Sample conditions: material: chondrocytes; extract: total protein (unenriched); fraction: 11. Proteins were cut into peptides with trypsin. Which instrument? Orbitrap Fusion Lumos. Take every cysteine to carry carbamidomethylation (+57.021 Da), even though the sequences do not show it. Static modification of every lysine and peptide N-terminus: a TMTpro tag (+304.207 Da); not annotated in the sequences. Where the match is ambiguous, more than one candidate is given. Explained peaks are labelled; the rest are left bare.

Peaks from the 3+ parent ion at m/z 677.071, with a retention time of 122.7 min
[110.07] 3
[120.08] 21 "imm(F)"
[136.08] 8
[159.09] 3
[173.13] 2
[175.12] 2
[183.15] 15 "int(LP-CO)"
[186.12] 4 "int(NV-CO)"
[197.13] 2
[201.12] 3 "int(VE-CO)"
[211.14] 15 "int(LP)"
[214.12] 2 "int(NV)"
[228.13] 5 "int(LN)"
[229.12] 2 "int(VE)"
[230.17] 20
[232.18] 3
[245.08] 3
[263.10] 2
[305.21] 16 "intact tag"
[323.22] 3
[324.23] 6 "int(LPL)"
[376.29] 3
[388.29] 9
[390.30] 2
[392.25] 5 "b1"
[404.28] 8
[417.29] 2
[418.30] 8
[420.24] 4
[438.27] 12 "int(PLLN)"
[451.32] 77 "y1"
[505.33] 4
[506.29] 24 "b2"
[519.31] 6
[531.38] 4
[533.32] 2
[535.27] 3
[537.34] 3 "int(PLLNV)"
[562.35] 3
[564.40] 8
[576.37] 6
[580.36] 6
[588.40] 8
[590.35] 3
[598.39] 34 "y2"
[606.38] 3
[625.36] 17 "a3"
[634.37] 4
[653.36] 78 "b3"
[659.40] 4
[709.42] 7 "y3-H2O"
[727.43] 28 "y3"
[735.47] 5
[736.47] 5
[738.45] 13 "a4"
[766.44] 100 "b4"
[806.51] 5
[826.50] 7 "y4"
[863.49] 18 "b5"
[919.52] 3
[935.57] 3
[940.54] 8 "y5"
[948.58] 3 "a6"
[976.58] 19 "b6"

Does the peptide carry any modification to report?
None.

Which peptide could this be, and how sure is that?
SNFLPLLNVEFK
Estimated confidence: very strong
Other possibilities: none